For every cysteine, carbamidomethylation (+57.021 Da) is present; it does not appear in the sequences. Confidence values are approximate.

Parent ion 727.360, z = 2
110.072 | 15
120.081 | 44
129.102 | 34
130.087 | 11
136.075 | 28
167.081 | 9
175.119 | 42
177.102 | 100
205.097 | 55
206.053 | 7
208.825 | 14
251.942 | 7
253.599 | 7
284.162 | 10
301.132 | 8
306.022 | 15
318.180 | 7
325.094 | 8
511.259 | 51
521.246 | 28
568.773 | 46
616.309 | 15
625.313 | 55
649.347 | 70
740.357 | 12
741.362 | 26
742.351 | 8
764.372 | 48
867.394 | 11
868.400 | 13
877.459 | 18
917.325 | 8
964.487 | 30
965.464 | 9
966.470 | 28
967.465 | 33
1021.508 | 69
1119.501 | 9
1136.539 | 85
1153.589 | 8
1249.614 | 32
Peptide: GFLDGSLDKNMTR [almost certain]
Monoisotopic mass: 1452.7031 Da | Bonds covered: 9 of 12 | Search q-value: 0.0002 | Protein: Cytochrome P450 20A1 (CYP20A1, Q6UW02) | Taxon: Homo sapiens | Order taken from the database: G1-F2, N10-T12
Ion assignments: 120.081 (immonium F); 175.119 (y1); 177.102 (a2); 205.097 (b2); 318.180 (b3); 511.259 (y9++); 521.246 (y4); 568.773 (y10++); 616.309 (y11-H2O++); 625.313 (y11++); 649.347 (y5); 764.372 (y6); 877.459 (y7); 964.487 (y8); 1021.508 (y9); 1119.501 (y10-NH3); 1136.539 (y10); 1249.614 (y11)

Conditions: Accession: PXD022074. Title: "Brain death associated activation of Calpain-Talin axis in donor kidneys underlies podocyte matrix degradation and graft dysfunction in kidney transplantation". In terms of species, the sample is from Homo sapiens. Experimental condition: run type: fraction series; material: kidney cortex biopsy, pooled; fraction: gel slice 14. Cleaved with trypsin. Mass spectrometer used: Q Exactive HF.